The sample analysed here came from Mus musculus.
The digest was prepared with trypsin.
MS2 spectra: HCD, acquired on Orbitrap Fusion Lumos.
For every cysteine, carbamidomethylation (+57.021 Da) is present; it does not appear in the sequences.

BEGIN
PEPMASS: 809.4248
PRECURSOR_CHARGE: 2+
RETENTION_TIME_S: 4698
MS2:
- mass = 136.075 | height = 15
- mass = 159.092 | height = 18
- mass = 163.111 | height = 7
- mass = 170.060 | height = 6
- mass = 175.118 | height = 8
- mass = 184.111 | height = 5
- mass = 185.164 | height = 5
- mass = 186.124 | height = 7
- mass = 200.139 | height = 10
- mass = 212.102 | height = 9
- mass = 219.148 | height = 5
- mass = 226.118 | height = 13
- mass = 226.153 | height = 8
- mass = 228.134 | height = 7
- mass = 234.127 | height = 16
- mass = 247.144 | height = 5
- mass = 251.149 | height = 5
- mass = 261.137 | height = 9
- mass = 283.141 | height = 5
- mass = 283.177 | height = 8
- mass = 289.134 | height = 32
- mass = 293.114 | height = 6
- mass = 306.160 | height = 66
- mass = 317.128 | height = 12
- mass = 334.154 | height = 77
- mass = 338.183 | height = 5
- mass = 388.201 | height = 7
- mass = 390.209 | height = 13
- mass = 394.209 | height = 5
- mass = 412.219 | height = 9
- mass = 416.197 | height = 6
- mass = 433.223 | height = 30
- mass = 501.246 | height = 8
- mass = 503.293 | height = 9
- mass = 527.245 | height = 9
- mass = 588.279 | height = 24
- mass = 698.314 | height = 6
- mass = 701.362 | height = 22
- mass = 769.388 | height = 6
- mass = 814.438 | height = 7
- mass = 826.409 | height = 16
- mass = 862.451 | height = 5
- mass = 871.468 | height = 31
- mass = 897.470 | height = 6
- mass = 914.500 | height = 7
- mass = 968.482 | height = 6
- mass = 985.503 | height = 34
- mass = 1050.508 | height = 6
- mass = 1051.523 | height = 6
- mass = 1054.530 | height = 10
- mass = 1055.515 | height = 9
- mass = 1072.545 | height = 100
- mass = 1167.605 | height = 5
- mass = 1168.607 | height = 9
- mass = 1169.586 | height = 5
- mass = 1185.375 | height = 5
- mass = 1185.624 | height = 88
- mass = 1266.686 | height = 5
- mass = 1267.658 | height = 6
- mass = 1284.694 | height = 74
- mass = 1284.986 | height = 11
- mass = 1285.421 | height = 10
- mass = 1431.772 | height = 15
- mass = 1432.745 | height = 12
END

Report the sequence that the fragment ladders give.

For precursor m/z 809.4248 and charge 2+: neutral mass 1616.835 Da.

Series: y; read from: C-terminus; start: water plus a proton (19.018):
y1 175.118: +156.100 = R
y2 338.183: +163.065 = Y
y3 501.246: +163.063 = Y
y4 588.279: +87.033 = S
y5 701.362: +113.083 = L/I
y6 814.438: +113.076 = L/I
y7 871.468: +57.030 = G
y8 985.503: +114.035 = N
y9 1072.545: +87.042 = S
y10 1185.624: +113.079 = L/I
y11 1284.694: +99.070 = V
y12 1431.772: +147.078 = F
Taking the last y ion from MH+ leaves 186.07 = W

Stepping through the b ions from the N-terminus, beginning from a proton (1.007):
b2 334.154: +333.147 = a gap that may be F + W (this step gives no order)
b3 433.223: +99.069 = V

Calculated mass 1616.835 Da; matched peptide WFVLSNGLLSYYR. These steps cannot tell L from I.

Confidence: 99%
Fragment assignments: imm. Y at 136.08, imm. W at 159.09, y1 at 175.12, int(FV-CO) at 219.15, int(FV) at 247.14, a2 at 306.16, b2 at 334.15, y2 at 338.18, b3 at 433.22, y3 at 501.25, y4 at 588.28, y5 at 701.36, y6 at 814.44, y7 at 871.47, y8-NH3 at 968.48, y8 at 985.50, y9-H2O at 1054.53, y9-NH3 at 1055.52, y9 at 1072.55, y10-H2O at 1167.61, y10-NH3 at 1168.61, y10 at 1185.62, y11-H2O at 1266.69, y11-NH3 at 1267.66, y11 at 1284.69, y12 at 1431.77